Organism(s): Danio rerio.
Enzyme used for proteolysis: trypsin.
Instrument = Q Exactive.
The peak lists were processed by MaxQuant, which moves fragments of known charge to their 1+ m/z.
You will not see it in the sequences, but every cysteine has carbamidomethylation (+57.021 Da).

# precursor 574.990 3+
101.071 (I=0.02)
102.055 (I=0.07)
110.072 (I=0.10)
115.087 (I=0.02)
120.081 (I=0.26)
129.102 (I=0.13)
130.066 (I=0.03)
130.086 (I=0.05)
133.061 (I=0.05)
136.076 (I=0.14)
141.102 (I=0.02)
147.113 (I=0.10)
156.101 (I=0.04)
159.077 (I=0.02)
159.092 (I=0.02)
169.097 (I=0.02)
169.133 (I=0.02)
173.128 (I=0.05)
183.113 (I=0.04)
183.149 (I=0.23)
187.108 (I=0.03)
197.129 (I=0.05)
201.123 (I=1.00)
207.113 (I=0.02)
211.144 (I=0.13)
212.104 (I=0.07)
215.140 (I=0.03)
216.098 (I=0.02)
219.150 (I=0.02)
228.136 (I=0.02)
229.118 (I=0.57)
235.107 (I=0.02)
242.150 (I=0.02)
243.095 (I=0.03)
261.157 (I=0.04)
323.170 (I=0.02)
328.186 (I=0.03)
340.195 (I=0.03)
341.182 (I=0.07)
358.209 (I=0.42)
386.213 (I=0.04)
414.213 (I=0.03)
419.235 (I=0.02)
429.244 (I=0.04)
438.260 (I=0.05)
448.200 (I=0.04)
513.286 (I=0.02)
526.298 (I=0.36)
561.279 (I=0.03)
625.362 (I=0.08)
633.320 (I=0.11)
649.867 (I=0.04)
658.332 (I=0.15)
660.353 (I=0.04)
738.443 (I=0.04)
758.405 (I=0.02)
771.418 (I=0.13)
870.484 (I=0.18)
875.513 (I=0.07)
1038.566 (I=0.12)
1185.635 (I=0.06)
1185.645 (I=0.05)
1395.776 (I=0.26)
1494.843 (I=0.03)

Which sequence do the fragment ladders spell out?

Neutral mass 1721.948 Da (precursor m/z 574.990, 3+).

Starting from water plus a proton (19.018), the y series reads from the C-terminus:
y1 147.113: +128.095 = K
y2 261.157: +114.044 = N
y3 358.209: +97.052 = P
y4 429.244: +71.035 = A
y5 526.298: +97.054 = P
y6 625.362: +99.064 = V
y7 738.443: +113.081 = L/I
y8 875.513: +137.070 = H
y9 1038.566: +163.053 = Y
y10 1185.645: +147.079 = F
y12 1395.776: +210.131 = possibly L/I + P
y13 1494.843: +99.067 = V
Beyond the last y ion, up to the whole peptide (MH+): 228.11 = possibly D + L/I, or E + V, or M + P

b series, read from the N-terminus, beginning at a proton (1.007):
b2 229.118: +228.111 = possibly D + L/I, or E + V, or M + P
b3 328.186: +99.068 = V

The steps fix <228.111>V<210.131>FYHLVPAPNK, where a mass stands for residues that they leave open. Read L as L or I.

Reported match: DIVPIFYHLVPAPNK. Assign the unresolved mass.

228.111 Da is DI, whose residues add up to 228.111.
210.131 Da is PI, whose residues add up to 210.137.
Total: 1721.950 Da calculated, 1721.948 Da from the precursor.

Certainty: high
Peak assignments: imm(H) (110.07) | imm(F) (120.08) | y1-H2O (129.10) | y1-NH3 (130.09) | imm(Y) (136.08) | int PA-CO (141.10) | y1 (147.11) | int PA (169.10) | int VP-CO (169.13) | int PI-CO (183.15) | int VP (197.13) | a2 (201.12) | int PI (211.14) | int PN (212.10) | b2 (229.12) | y2 (261.16) | b3 (328.19) | y3-H2O (340.20) | y3-NH3 (341.18) | y3 (358.21) | int YHL (414.21) | y4 (429.24) | y8++ (438.26) | int FYH (448.20) | int YHLV (513.29) | y5 (526.30) | int IFYH (561.28) | y6 (625.36) | y11++ (649.87) | int PIFYH (658.33) | y7 (738.44) | int PIFYHL (771.42) | y8 (875.51) | y9 (1038.57) | y10 (1185.65) | y12 (1395.78) | y13 (1494.84)